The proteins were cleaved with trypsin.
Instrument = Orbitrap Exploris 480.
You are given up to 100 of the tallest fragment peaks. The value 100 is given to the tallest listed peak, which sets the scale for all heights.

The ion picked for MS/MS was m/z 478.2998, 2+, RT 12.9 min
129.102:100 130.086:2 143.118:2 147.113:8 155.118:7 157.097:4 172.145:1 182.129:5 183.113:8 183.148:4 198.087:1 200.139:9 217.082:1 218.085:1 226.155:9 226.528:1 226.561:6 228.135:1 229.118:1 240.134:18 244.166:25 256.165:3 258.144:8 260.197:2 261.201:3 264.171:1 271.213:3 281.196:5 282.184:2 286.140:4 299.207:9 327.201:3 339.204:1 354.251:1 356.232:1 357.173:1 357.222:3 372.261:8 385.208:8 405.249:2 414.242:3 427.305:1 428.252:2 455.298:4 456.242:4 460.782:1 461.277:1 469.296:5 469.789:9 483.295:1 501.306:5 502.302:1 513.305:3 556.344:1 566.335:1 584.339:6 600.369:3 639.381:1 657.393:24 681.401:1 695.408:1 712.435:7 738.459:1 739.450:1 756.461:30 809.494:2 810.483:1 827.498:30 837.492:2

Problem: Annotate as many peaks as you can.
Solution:
y1 +K 147.113
y2 +P 244.166
y3 +K 372.261
y4 +E 501.306
y5 +V 600.369
y6 +G 657.393
y7 +V 756.461
y8 +A 827.498
b2 +KA 200.139
b3 +V 299.207
b4 +G 356.232
b5 +V 455.298
b6 +E 584.339
b7 +K 712.435
b8 +P 809.494
b8^2 405.249
y1-18 129.102
y1-17 130.086
y2-18 226.155
y3-18 354.251
y4-18 483.295
y6-18 639.381
b2-18 182.129
b2-17 183.113
b3-18 281.196
b3-17 282.184
b4-17 339.204
b6-18 566.335
b7-17 695.408
a2 172.145
a3 271.213
a5 427.305
a6 556.344
parent-18^2 469.296
parent-17^2 469.789
VG internal 157.097
AVG internal 228.135
VE internal 229.118
EK-18 internal 240.134
VGV internal 256.165
EK internal 258.144
GVE internal 286.140
AVGV internal 327.201
VGVE internal 385.208

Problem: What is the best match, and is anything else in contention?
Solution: KAVGVEKPK
Confidence: 99%

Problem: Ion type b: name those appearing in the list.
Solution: b2, b3, b4, b5, b6, b7 and b8.